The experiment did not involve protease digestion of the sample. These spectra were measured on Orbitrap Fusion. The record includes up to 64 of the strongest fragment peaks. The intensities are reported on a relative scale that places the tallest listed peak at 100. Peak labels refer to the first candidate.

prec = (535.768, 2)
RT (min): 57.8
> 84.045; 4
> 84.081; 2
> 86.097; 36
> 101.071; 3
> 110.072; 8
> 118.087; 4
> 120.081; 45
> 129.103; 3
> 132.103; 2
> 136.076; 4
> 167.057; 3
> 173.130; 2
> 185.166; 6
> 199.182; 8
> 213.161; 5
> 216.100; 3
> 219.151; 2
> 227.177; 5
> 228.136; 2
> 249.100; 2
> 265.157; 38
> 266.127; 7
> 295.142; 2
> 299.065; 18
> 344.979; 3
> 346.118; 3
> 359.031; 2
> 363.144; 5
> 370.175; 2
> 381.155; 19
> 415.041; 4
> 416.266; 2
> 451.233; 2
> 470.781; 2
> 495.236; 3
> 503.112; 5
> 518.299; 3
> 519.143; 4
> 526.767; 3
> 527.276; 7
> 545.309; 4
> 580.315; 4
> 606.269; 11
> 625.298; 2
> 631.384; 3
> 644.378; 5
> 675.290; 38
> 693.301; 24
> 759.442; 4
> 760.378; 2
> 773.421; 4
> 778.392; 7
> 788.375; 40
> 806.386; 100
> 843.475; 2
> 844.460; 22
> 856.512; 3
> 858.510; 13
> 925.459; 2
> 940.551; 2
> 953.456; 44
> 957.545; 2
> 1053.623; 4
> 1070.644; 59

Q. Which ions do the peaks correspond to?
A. 118.087 y1 +V, 265.157 y2 +F, 266.127 b2 +HQ, 381.155 b3 +D, 606.269 b5 +PQ, 693.301 b6 +S, 806.386 b7 +I, 953.456 b8 +F, 249.100 b2-NH3, 363.144 b3-H2O, 675.290 b6-H2O, 788.375 b7-H2O, 778.392 a7, 925.459 a8, 526.767 parent-H2O++, 216.100 int QS, 84.045 Q-NH3 immonium, 86.097 L/I immonium, 101.071 Q immonium, 110.072 H immonium, 120.081 F immonium

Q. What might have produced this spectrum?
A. HQDPQSIFV [0.99]

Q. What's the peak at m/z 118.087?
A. m/z 118.087 is labelled y1, which refers to the last residue (V), charge 1+.

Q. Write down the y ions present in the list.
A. y1 and y2.

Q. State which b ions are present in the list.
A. b2, b3, b5, b6, b7 and b8.

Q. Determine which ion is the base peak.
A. The peak at m/z 806.386 belongs to b7, i.e. the first 7 residues (HQDPQSI), charge 1+.